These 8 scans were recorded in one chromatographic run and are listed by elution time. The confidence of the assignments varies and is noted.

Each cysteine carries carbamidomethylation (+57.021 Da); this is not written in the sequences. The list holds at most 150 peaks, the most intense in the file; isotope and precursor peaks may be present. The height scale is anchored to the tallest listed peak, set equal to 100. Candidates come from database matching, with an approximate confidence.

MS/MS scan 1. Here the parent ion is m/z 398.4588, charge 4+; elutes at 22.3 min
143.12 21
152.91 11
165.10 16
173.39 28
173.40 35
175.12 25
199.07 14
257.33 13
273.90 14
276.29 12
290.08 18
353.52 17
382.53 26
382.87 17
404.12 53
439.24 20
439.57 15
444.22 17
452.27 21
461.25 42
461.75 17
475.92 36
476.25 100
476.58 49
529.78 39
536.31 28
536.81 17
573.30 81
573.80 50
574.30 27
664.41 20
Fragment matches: y1 at 175.12 | y7^2 at 461.25 | y8^2 at 529.78 | y8^3 at 353.52 | y9^2 at 573.30 | y9^3 at 382.53 | y11^3 at 439.24 | y9^3 isotope at 382.87 | y11^3 isotope at 439.57 | y7^2 isotope at 461.75 | y9^2 isotope at 573.80 | y9^2 2nd isotope at 574.30
Proposed sequence: FQGISHNYQ[Deamidated]ALRR
Confidence: 45%
Competing matches: FQGISHN[Deamidated]YQALRR (prob. 35%)
These differ only in where the modification sits.

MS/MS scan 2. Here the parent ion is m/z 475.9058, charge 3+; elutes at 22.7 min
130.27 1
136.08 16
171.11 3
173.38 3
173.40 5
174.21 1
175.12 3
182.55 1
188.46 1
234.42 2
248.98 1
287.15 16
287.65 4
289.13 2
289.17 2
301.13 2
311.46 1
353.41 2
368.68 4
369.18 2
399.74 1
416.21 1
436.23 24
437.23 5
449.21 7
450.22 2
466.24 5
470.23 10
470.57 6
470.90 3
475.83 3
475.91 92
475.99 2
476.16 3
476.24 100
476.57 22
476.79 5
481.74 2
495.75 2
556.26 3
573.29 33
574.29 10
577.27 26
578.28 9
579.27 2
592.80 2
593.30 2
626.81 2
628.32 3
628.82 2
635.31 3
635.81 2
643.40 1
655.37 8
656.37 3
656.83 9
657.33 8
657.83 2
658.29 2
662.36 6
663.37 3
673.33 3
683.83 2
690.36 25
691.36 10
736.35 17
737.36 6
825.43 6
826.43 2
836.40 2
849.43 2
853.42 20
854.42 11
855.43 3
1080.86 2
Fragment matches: y1 at 175.12 | y3 at 436.23 | y4 at 573.29 | y4^2 at 287.15 | y5 at 736.35 | y5^2 at 368.68 | y9^2 at 635.31 | b3 at 449.21 | b4 at 577.27 | b5 at 690.36 | b6 at 853.42 | b7^2 at 495.75 | y4-NH3 at 556.26 | b5-NH3 at 673.33 | b6-NH3 at 836.40 | a5 at 662.36 | a6 at 825.43 | precursor-NH3^3 at 470.23 | precursor^3 at 475.91 | YH internal at 301.13 | immonium Y at 136.08 | y4^2 isotope at 287.65 | y5^2 isotope at 369.18 | y3 isotope at 437.23 | b3 isotope at 450.22 | precursor-NH3^3 isotope at 470.57 | precursor-NH3^3 2nd isotope at 470.90 | precursor^3 isotope at 476.24 | precursor^3 2nd isotope at 476.57 | y4 isotope at 574.29 | b4 isotope at 578.28 | y9^2 isotope at 635.81 | a5 isotope at 663.37 | b5 isotope at 691.36 | y5 isotope at 737.36 | a6 isotope at 826.43 | b6 isotope at 854.42 | b6 2nd isotope at 855.43
Proposed sequence: RYQ[Deamidated]QLYHFNR
Confidence: 95%
Competing matches: n/a
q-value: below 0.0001 | Species: Ferrimicrobium acidiphilum

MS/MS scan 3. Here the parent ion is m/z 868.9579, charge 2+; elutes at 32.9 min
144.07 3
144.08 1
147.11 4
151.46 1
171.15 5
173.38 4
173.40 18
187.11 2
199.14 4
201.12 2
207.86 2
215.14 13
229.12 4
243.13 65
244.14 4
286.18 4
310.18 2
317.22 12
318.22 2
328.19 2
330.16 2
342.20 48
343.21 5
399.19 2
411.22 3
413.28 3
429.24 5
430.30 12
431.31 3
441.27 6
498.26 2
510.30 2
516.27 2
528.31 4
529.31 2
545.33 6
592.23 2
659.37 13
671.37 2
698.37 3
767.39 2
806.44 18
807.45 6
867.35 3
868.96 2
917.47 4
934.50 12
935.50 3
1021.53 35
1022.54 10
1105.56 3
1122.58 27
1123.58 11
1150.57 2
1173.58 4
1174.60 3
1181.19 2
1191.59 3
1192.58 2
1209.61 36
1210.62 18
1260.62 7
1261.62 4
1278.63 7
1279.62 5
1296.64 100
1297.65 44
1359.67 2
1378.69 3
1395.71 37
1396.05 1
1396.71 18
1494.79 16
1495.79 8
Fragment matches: y1 at 147.11 | y3 at 317.22 | y4 at 430.30 | y5 at 545.33 | y6 at 659.37 | y7 at 806.44 | y8 at 934.50 | y9 at 1021.53 | y10 at 1122.58 | y11 at 1209.61 | y12 at 1296.64 | y13 at 1395.71 | y13^2 at 698.37 | y14 at 1494.79 | b2 at 243.13 | b3 at 342.20 | b4 at 441.27 | b5 at 528.31 | y4-NH3 at 413.28 | y8-NH3 at 917.47 | y10-NH3 at 1105.56 | y11-H2O at 1191.59 | y12-H2O at 1278.63 | y13-NH3 at 1378.69 | b5-H2O at 510.30 | a2 at 215.14 | precursor^2 at 868.96 | VV-CO internal at 171.15 | VS internal at 187.11 | VV internal at 199.14 | EV-CO internal at 201.12 | EV internal at 229.12 | VVS internal at 286.18 | EVV-H2O internal at 310.18 | EVV internal at 328.19 | b2 isotope at 244.14 | y3 isotope at 318.22 | b3 isotope at 343.21 | y4 isotope at 431.31 | b5 isotope at 529.31 | y7 isotope at 807.45 | y8 isotope at 935.50 | y9 isotope at 1022.54 | y10 isotope at 1123.58 | y11 isotope at 1210.62 | y12 isotope at 1297.65 | y13 isotope at 1396.71 | y14 isotope at 1495.79
Proposed sequence: IEVVSSTSQFNDIGIK
Confidence: 99%
Competing matches: n/a
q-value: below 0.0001 | Species: Ferrimicrobium acidiphilum | Peptide ends: one end was not made by the enzyme

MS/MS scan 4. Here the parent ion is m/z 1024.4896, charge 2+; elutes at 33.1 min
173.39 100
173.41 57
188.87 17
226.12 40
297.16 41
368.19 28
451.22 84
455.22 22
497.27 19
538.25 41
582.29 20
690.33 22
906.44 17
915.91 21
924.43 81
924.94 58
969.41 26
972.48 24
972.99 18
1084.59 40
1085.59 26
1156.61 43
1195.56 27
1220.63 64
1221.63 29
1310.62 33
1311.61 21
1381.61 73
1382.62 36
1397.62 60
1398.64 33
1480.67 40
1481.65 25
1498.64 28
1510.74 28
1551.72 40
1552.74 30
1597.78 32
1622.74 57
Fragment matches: y4 at 451.22 | y5 at 538.25 | y12 at 1195.56 | y14 at 1381.61 | y15 at 1480.67 | y16 at 1551.72 | y17 at 1622.74 | y19^2 at 924.43 | b5 at 497.27 | b13 at 1311.61 | b16 at 1510.74 | b17 at 1597.78 | y19-NH3^2 at 915.91 | PQ internal at 226.12 | PQA internal at 297.16 | PQAA internal at 368.19 | PQAAVD internal at 582.29 | y19^2 isotope at 924.94 | y14 isotope at 1382.62
Proposed sequence: ISPQAAVDASYHAAGASPTSF
Confidence: 90%
Competing matches: n/a
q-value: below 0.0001 | Species: Ferrimicrobium acidiphilum | Peptide ends: one end was not made by the enzyme

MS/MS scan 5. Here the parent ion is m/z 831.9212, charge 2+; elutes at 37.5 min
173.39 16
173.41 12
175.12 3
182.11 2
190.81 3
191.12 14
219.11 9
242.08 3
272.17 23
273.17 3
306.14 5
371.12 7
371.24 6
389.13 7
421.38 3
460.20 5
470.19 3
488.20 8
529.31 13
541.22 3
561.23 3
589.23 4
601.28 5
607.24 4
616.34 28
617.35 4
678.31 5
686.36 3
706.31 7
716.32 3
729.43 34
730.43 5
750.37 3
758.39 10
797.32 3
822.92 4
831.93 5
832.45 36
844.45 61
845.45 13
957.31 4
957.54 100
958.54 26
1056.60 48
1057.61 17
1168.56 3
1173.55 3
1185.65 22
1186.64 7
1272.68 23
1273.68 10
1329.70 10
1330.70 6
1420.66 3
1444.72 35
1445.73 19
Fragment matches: y1 at 175.12 | y2 at 272.17 | y3 at 371.24 | y5 at 529.31 | y6 at 616.34 | y7 at 729.43 | y8 at 844.45 | y9 at 957.54 | y10 at 1056.60 | y11 at 1185.65 | y12 at 1272.68 | y13 at 1329.70 | y14 at 1444.72 | y15^2 at 758.39 | b2 at 219.11 | b6 at 607.24 | b7 at 706.31 | b6-H2O at 589.23 | a2 at 191.12 | a3 at 306.14 | a7 at 678.31 | precursor-H2O^2 at 822.92 | precursor^2 at 831.93 | N[Deamidated]GSE internal at 389.13 | y2 isotope at 273.17 | y6 isotope at 617.35 | y7 isotope at 730.43 | y8 isotope at 845.45 | y9 isotope at 958.54 | y10 isotope at 1057.61 | y12 isotope at 1273.68 | y13 isotope at 1330.70 | y14 isotope at 1445.73
Proposed sequence: FAN[Deamidated]GSEVLDLSSAVPR
Confidence: 99%
Competing matches: n/a
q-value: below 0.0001 | Species: Ferrimicrobium acidiphilum

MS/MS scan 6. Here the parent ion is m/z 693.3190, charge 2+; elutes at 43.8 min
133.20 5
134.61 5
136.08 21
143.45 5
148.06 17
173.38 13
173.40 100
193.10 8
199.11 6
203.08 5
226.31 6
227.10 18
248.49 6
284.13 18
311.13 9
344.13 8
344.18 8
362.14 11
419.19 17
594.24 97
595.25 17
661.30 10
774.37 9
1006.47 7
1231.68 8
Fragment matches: y1 at 148.06 | y2 at 311.13 | y5 at 594.24 | b3 at 362.14 | y9-H2O at 1006.47 | b3-H2O at 344.13 | b6-H2O at 661.30 | b7-H2O at 774.37 | PE-CO internal at 199.11 | PE internal at 227.10 | PEG internal at 284.13 | immonium Y at 136.08 | y5 isotope at 595.25
Proposed sequence: MTELFGLPEGYE
Confidence: 90%
Competing matches: n/a
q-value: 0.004 | Species: Ferrimicrobium acidiphilum | Peptide ends: one end was not made by the enzyme

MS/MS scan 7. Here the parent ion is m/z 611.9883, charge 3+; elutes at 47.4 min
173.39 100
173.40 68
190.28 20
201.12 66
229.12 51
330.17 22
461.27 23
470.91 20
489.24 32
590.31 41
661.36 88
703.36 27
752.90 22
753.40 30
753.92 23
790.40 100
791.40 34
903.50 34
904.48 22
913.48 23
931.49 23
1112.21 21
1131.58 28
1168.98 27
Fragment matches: y4 at 461.27 | y5 at 590.31 | y6 at 661.36 | y7 at 790.40 | y8 at 903.50 | y10 at 1131.58 | y13^2 at 752.90 | b2 at 229.12 | b3 at 330.17 | b6 at 703.36 | b8 at 931.49 | b8-H2O at 913.48 | a2 at 201.12 | PYLD internal at 489.24 | y13^2 isotope at 753.40 | y7 isotope at 791.40
Proposed sequence: DLTPYLDLIEAETNVK
Confidence: 99%
Competing matches: n/a
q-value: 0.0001 | Species: Ferrimicrobium acidiphilum | Peptide ends: one end was not made by the enzyme

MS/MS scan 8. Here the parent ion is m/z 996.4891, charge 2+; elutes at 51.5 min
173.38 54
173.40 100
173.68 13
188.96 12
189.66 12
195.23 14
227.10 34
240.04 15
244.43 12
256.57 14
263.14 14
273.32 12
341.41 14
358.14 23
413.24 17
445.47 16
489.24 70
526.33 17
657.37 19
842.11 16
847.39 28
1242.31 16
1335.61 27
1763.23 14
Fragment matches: y2 at 263.14 | y4 at 489.24 | y12 at 1335.61 | b4 at 413.24 | b5 at 526.33 | b6 at 657.37 | PEM internal at 358.14
Proposed sequence: EVLALMPAYDLTGEPEML
Confidence: 90%
Competing matches: n/a
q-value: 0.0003 | Species: Ferrimicrobium acidiphilum | Peptide ends: one end was not made by the enzyme

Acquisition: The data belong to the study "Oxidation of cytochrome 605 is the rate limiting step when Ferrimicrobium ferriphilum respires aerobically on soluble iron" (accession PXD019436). Species of origin: Ferrimicrobium acidiphilum DSM 19497. Sample conditions: run type: fraction series; strain: DSM 19497; material: cells; fraction: basic reverse phase fraction 10. The protease used was trypsin. Acquisition: HCD on Orbitrap Fusion.